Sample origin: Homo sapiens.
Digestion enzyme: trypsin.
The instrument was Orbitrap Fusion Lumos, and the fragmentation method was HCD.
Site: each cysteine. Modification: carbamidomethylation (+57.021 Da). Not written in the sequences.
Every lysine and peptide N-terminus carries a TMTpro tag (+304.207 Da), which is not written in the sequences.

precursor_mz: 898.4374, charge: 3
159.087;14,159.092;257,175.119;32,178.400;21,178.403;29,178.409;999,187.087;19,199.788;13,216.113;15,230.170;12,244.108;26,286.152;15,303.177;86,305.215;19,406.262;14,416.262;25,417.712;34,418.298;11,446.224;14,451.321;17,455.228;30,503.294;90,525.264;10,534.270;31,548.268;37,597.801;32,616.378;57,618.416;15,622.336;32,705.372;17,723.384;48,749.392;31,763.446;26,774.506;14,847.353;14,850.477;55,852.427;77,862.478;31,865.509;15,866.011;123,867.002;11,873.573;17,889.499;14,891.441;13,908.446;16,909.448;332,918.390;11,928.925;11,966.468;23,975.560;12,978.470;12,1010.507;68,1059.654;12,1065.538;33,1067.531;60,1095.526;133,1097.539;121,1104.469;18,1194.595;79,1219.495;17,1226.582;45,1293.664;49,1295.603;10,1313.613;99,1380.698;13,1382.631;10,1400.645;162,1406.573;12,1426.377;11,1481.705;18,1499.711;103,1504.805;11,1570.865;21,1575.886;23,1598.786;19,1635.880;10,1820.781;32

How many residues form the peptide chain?
Number of residues: 22.

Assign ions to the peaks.
y1 +R at 175.119; y3 +GA at 303.177; y4 +I at 416.262; y5 +S at 503.294; y6 +L at 616.378; y7 +F at 763.446; y8 +S at 850.477; y9 +C at 1010.507; y10 +S at 1097.539; y11 +E at 1226.582; y12 +S at 1313.613; y13 +S at 1400.645; y14 +V at 1499.711; y15 +V at 1598.786; b1 +T at 406.262; b3 +SE at 622.336; b4 +T at 723.384; b5 +E at 852.427; b6 +G at 909.448; b7 +W at 1095.526; b8 +V at 1194.595; b9 +V at 1293.664; b10 +S at 1380.698; y3-NH3 at 286.152; y12-H2O at 1295.603; y13-H2O at 1382.631; y14-H2O at 1481.705; b4-H2O at 705.372; b6-H2O at 891.441; a7 at 1067.531; GW-CO internal at 216.113; GW internal at 244.108; imm W at 159.092; tag ion at 305.215

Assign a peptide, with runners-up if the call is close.
TSETEGWVVSSESCSFLSIGAR (confident, 99%)

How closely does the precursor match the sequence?
From the calculated m/z, 898.4398, an error of -2.6 ppm follows.